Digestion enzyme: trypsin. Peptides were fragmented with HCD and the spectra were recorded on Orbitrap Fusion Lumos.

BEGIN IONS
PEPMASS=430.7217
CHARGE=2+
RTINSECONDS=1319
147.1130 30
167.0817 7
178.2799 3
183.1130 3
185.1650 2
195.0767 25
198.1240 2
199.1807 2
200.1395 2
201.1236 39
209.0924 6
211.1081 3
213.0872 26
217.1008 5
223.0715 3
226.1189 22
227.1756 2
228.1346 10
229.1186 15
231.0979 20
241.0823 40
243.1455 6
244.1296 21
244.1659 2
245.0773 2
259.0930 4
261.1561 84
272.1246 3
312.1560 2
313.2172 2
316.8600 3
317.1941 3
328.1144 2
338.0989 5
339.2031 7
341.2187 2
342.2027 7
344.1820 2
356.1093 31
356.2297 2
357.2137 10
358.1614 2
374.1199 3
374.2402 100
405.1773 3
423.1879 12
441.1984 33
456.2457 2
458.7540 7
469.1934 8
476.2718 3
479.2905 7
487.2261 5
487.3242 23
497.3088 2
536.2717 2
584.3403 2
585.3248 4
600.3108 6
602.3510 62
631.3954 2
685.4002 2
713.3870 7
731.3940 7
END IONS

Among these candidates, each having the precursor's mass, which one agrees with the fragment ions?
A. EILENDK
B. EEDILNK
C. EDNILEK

Pick B, EEDILNK.

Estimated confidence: 99%
Peak identities:
147.1130,y1
199.1807,int IL-CO
200.1395,int LN-CO
201.1236,int DI-CO
227.1756,int IL
228.1346,int LN
229.1186,int DI
231.0979,a2
241.0823,b2-H2O
243.1455,y2-H2O
244.1296,y2-NH3
244.1659,y4++
245.0773,int ED
259.0930,b2
261.1561,y2
341.2187,int ILN
342.2027,int DIL
356.1093,b3-H2O
356.2297,y3-H2O
357.2137,y3-NH3
358.1614,int EDI
374.1199,b3
374.2402,y3
456.2457,int DILN
469.1934,b4-H2O
487.3242,y4
584.3403,y5-H2O
585.3248,y5-NH3
602.3510,y5
713.3870,y6-H2O
731.3940,y6